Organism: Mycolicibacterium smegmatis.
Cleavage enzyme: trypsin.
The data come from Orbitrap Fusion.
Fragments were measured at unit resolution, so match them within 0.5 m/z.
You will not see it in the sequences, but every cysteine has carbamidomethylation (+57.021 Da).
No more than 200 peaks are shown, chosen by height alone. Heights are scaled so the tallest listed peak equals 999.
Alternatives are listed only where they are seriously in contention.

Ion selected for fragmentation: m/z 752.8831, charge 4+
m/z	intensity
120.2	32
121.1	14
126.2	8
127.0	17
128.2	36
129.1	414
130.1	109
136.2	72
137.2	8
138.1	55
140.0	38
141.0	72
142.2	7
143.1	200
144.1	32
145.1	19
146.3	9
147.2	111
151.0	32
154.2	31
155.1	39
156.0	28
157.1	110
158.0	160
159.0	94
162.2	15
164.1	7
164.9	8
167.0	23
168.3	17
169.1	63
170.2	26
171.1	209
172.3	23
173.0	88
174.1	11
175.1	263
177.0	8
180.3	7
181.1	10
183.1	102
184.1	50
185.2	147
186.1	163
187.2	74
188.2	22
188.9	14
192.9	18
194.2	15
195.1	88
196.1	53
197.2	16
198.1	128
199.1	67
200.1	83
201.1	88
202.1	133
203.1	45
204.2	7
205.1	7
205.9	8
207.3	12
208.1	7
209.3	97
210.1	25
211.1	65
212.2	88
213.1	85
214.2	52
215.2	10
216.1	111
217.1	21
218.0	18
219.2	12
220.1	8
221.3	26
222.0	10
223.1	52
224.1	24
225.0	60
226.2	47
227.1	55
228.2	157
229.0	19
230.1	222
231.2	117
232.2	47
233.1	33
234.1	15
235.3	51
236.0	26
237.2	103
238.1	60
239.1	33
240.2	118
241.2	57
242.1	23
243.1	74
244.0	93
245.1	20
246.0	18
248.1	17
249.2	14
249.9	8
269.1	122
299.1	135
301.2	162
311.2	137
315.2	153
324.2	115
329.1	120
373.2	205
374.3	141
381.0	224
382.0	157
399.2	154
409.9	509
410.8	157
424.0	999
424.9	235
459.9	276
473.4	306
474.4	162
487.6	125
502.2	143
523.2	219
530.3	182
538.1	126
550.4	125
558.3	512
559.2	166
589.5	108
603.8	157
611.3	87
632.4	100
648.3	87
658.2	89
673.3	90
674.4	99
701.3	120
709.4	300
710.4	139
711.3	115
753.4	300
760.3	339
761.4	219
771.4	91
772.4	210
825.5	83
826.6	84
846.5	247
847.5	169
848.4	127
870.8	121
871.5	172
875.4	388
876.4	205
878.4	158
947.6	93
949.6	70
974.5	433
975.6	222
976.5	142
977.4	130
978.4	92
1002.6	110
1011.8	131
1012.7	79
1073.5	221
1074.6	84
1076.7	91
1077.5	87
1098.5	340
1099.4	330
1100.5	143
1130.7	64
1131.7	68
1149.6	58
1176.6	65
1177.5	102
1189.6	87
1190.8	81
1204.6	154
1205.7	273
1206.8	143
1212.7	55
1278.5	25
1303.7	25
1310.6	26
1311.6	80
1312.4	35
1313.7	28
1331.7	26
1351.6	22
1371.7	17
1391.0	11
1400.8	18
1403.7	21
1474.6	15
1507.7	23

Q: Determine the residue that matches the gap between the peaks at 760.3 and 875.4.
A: The gap amounts to 115.1; the matching residue is aspartate (D) at residue mass 115.0.

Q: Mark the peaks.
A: [(175.1, "y1 +R"), (373.2, "y3 +PT"), (558.3, "y5 +GK"), (673.3, "y6 +D"), (760.3, "y7 +S"), (875.4, "y8 +D"), (974.5, "y9 +V"), (1073.5, "y10 +V"), (1204.6, "y11 +M"), (1303.7, "y12 +V"), (709.4, "y13++ +N"), (1011.8, "y19++"), (129.1, "b2 +GA"), (216.1, "b3 +S"), (530.3, "b7"), (157.1, "y1-H2O"), (198.1, "b3-H2O"), (611.3, "b8-H2O"), (502.2, "a7"), (559.2, "y5 iso1"), (876.4, "y8 iso1"), (975.6, "y9 iso1"), (1074.6, "y10 iso1")]

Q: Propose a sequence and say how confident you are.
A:
- GASSGGIVTQEAPIHVSNVMVVDSDGKPTR: 99%